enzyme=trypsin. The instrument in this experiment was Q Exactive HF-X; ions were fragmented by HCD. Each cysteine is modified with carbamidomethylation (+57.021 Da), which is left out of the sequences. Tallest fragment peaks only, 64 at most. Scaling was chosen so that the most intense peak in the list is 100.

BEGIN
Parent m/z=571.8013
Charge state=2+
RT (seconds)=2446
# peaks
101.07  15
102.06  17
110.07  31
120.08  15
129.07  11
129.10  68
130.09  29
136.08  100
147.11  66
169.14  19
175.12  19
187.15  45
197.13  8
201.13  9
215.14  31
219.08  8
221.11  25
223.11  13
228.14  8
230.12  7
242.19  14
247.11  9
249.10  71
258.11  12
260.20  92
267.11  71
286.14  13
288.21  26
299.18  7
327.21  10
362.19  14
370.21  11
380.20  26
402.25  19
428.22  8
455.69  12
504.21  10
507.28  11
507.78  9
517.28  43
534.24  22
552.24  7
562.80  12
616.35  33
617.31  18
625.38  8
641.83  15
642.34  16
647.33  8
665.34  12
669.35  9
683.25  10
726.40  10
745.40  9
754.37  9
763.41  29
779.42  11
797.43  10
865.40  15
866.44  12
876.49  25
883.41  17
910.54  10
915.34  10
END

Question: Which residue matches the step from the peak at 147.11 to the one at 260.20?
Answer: It works out to 113.09, which fits leucine or isoleucine (L/I) (residue mass 113.08).

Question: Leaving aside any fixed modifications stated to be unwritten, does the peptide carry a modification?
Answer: Yes, record dioxidation on W7.

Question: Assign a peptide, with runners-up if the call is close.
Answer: EHIGDLW(+31.99)IK
Conf.: 90%

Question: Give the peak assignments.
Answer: 147.11 is y1, 260.20 is y2, 763.41 is y6, 876.49 is y7, 507.28 is y8²⁺, 267.11 is b2, 380.20 is b3, 552.24 is b5, 665.34 is b6, 883.41 is b7, 129.10 is y1-H2O, 130.09 is y1-NH3, 242.19 is y2-H2O, 745.40 is y6-H2O, 249.10 is b2-H2O, 362.19 is b3-H2O, 534.24 is b5-H2O, 865.40 is b7-H2O, 102.06 is a1, 562.80 is precursor-H2O²⁺, 286.14 is int IGD, 504.21 is int GDLW(+31.99), 110.07 is imm H